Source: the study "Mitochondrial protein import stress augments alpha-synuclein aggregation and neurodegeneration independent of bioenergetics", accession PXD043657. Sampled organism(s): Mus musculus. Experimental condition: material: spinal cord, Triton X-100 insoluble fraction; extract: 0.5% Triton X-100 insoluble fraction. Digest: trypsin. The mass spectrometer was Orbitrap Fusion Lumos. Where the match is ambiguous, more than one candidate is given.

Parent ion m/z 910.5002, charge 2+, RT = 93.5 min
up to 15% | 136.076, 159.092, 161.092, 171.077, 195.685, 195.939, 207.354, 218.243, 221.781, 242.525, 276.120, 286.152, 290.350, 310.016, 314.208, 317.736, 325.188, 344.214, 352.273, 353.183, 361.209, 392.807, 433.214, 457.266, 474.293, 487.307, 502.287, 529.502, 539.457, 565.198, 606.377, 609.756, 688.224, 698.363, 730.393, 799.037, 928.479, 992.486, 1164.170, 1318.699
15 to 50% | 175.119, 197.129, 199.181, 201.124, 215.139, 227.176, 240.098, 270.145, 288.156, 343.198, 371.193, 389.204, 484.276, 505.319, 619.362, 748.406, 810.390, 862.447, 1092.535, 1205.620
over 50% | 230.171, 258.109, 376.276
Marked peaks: 376.276 y1+ +K(+229.16), 505.319 y2+ +E, 619.362 y3+ +N, 748.406 y4+ +E, 862.447 y5+ +N, 1092.535 y7+ +TE, 1205.620 y8+ +L, 1318.699 y9+ +I, 276.120 b3+ +TSS, 389.204 b4+ +L, 502.287 b5+ +L, 487.307 y2-H2O+, 730.393 y4-H2O+, 171.077 b2-H2O+, 258.109 b3-H2O+, 371.193 b4-H2O+, 484.276 b5-H2O+, 161.092 a2+, 361.209 a4+, 474.293 a5+, 197.129 internal-LT-H2O, 199.181 internal-LL-CO, 201.124 internal-SL, 215.139 internal-LT, 227.176 internal-LL, 270.145 internal-SSL-H2O, 288.156 internal-SSL, 314.208 internal-SLL, 457.266 internal-ILTE, 230.171 intact tag
Hits: {"TSSLLILTENENEK(+229.16)": 0.99}
Calculated monoisotopic mass: 1818.9778 Da | Error: +4.4 ppm | Explained intensity: 64% | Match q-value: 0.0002 | Protein: Serine/threonine-protein kinase MRCK beta (Cdc42bpb, Q7TT50) | Position in protein: 1190-1203 | Taxon: Mus musculus | Measured neutral mass: 1818.986 Da | Order taken from the database: T1-S3, T8-E9